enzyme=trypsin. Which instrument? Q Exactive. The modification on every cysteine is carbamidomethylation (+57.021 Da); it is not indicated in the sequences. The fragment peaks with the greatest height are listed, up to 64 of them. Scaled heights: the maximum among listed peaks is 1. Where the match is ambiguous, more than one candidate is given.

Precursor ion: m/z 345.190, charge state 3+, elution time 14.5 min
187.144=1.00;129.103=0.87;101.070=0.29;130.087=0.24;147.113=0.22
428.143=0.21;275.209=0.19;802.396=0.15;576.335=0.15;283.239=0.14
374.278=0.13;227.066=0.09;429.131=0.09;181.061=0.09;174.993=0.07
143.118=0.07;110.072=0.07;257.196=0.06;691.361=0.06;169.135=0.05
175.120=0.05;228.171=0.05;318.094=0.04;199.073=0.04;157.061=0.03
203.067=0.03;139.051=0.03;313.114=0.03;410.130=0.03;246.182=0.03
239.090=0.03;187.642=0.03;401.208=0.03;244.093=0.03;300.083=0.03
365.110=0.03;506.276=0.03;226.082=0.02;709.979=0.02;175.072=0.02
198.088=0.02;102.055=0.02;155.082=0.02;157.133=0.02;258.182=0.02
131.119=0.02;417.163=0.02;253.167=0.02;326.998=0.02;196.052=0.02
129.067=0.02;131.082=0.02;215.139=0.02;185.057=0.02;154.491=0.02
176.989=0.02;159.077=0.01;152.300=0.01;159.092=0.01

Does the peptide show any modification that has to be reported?
None to report.

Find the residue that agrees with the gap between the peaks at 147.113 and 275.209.
A gap of 128.096 fits lysine (K), residue mass 128.095.

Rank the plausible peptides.
TIQDSDVKK
P(correct): 99%

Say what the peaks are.
101.07 -> Imm-Q | 129.10 -> y1-H2O | 130.09 -> y1-NH3 | 147.11 -> y1 | 175.07 -> int(DS-CO) | 185.06 -> int(DS-H2O) | 187.14 -> a2 | 187.64 -> y3^2 | 203.07 -> int(DS) | 215.14 -> b2 | 228.17 -> int(VK) | 244.09 -> int(QD) | 257.20 -> y2-H2O | 258.18 -> y2-NH3 | 275.21 -> y2 | 300.08 -> int(DSD-H2O) | 318.09 -> int(DSD) | 374.28 -> y3 | 401.21 -> y7-H2O^2 | 417.16 -> int(DSDV) | 576.34 -> y5 | 691.36 -> y6 | 802.40 -> y7-NH3

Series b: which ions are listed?
b2.

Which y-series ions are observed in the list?
y1, y2, y3, y5 and y6.

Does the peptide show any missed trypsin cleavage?
1 left uncut: after K8.

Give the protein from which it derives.
Molybdate ABC transporter substrate-binding protein (yvgL, A0A0B7GW14, Treponema phagedenis), residues 126 to 134.